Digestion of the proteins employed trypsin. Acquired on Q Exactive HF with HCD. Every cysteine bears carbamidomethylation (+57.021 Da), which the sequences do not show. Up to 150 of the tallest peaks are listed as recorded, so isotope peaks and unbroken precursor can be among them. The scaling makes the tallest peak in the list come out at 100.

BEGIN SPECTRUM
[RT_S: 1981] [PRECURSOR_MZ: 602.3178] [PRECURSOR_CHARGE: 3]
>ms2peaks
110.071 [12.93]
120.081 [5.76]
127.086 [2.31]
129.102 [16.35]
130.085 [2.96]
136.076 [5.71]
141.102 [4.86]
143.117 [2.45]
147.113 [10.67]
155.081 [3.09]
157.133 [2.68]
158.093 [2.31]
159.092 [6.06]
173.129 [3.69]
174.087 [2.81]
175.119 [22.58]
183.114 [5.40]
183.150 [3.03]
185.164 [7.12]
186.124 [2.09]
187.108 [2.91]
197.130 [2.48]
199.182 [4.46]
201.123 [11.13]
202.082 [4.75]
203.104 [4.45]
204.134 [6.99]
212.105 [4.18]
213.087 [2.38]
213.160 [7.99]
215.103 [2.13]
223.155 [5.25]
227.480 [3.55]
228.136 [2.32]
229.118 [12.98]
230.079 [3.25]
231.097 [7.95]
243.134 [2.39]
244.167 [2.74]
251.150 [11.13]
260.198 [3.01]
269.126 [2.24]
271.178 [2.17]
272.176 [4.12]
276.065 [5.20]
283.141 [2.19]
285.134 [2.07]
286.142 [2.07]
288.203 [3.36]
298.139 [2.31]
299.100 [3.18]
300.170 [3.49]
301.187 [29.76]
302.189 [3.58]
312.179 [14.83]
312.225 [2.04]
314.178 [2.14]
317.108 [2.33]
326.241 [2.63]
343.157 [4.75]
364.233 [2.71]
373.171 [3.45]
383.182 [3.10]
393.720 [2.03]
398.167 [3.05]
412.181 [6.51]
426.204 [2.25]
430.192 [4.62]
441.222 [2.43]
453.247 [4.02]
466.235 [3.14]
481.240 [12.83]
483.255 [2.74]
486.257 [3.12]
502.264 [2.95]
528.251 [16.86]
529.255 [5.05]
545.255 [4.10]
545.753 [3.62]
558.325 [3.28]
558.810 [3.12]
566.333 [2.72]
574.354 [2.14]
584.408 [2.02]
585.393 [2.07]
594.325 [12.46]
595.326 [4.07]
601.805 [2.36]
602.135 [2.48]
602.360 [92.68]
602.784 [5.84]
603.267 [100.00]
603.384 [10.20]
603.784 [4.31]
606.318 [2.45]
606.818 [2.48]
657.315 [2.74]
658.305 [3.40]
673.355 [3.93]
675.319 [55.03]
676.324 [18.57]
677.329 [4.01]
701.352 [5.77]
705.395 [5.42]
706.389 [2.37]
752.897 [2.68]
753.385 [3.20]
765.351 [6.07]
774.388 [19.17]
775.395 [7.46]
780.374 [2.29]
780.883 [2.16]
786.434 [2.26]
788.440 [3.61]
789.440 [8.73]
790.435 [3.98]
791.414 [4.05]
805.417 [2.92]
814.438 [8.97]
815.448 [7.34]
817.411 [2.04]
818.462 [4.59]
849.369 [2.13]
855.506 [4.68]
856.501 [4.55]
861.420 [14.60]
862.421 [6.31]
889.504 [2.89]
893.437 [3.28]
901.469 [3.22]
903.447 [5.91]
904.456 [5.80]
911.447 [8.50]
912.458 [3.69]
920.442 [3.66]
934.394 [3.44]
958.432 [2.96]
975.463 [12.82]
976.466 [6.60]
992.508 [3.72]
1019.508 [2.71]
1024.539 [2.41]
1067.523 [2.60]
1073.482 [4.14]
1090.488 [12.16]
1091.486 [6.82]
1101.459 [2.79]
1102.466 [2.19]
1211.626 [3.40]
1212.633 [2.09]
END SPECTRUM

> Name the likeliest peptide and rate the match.
TELHIPNVDLKEDPGK (confidence 99%)

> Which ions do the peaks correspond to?
immonium H	110.07
y1-18	129.10
y1-17	130.09
y1	147.11
y2-18	186.12
y2-17	187.11
a2	203.10
y2	204.13
b2-18	213.09
b2	231.10
y3	301.19
y3+i	302.19
int. LHI	364.23
int. KED	373.17
y7^2	393.72
a4	453.25
b4	481.24
int. DLKE	486.26
y5	545.26
a5	566.33
b5	594.33
b5+i	595.33
y11^2	606.32
y11^2+i	606.82
y6	673.36
b13^2	752.90
y7	786.43
b7	805.42
y8	901.47
b9	1019.51
y11	1211.63
y11+i	1212.63

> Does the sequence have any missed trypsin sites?
Missed cleavage count: 1; located after K11.

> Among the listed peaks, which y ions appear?
y1, y2, y3, y5, y6, y7, y8 and y11.

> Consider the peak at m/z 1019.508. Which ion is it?
m/z 1019.508 is assigned as b9, that is, the first 9 residues (TELHIPNVD), charge 1+.